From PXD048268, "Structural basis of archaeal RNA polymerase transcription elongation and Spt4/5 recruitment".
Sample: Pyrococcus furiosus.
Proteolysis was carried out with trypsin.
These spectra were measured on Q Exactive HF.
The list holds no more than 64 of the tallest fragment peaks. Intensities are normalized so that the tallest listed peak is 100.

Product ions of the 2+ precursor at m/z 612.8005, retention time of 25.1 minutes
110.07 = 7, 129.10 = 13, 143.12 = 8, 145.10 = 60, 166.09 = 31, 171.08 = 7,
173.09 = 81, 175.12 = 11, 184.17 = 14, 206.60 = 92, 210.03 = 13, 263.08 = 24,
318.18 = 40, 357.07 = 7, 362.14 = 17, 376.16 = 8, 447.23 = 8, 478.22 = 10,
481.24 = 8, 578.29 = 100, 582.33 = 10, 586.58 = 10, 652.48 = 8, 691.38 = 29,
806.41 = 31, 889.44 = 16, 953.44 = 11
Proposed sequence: TAVM(+15.99)DLPYGGGK
Estimated probability: 0.99
Close rivals: n/a
Monoisotopic mass: 1223.5856 Da | Error: +0.7 ppm | Matched intensity: 59% | Cleavages seen: 7 of 11 | Source protein: Glutamate dehydrogenase (gdhA, P80319) | Precursor neutral mass: 1223.586 Da
Fragment assignments:
y(1)-H2O	129.10
a(2)	145.10
b(2)	173.09
y(4)	318.18
internal VM(+15.99)D	362.14
internal M(+15.99)DL	376.16
y(5)	481.24
y(6)	578.29
y(7)	691.38
y(8)	806.41
y(9)	953.44